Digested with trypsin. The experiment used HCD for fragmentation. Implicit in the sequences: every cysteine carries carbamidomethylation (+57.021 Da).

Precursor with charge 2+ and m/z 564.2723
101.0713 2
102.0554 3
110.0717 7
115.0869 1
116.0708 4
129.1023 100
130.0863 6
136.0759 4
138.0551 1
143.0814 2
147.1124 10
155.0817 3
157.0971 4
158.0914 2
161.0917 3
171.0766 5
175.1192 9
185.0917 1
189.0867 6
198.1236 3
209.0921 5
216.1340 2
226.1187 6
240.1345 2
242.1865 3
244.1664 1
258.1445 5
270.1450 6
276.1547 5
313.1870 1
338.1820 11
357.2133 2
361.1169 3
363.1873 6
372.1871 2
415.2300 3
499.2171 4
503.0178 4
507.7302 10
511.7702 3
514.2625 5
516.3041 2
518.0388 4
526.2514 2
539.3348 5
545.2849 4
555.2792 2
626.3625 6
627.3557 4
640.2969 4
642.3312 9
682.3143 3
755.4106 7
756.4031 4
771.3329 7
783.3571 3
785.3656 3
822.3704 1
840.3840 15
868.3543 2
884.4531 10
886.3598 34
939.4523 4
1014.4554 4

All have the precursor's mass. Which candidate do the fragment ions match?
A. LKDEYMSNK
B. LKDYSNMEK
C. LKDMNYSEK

C. Ion types: b and y; matched: 7 for A, 8 for B and 11 for C.

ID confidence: very high, 99%
Explained peaks: y1-H2O = 129.1023 | y7 = 886.3598 | y8 2+ = 507.7302 | y1 = 147.1124 | y6 = 771.3329 | y1-NH3 = 130.0863 | y3 = 363.1873 | y2 = 276.1547 | y2-H2O = 258.1445 | Y immonium = 136.0759 | y5 = 640.2969 | y8-NH3 2+ = 499.2171 | y8 = 1014.4554 | b2 = 242.1865 | E immonium = 102.0554 | internal DMN = 361.1169 | y4 = 526.2514 | b3 = 357.2133 | y7-H2O = 868.3543